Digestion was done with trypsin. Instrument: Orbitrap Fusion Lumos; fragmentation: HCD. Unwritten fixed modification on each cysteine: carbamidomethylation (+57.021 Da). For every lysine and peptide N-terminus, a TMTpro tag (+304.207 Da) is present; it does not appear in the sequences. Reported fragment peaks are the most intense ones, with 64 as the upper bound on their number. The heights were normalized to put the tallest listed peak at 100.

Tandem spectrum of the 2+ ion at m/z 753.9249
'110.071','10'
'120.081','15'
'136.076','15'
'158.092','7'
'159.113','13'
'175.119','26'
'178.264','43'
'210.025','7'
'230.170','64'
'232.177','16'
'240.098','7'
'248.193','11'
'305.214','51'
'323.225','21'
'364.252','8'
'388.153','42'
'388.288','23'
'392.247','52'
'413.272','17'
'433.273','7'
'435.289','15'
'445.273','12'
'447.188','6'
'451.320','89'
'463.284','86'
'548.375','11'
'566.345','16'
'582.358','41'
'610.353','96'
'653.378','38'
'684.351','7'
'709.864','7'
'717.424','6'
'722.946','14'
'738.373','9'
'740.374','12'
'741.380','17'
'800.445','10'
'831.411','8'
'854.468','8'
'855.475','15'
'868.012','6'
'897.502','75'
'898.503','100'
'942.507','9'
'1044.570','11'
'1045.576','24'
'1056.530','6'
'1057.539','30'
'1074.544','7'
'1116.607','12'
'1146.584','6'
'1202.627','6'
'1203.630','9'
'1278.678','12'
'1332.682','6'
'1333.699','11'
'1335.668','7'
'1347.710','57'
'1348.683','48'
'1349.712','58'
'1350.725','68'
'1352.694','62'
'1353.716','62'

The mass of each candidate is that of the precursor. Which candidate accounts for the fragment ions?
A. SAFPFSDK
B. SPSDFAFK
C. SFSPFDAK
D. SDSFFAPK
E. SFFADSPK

Option A, SAFPFSDK.

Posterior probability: 0.99
Annotated peaks:
- 610.353: b3
- 451.320: y1
- 463.284: b2
- 897.502: y5
- 392.247: b1
- 305.214: whole tag
- 582.358: a3
- 653.378: y3
- 566.345: y2
- 120.081: immonium F
- 435.289: a2
- 445.273: b2-18
- 1044.570: y6
- 800.445: y4
- 364.252: a1
- 854.468: b5
- 447.188: internal-PFSD
- 1056.530: b7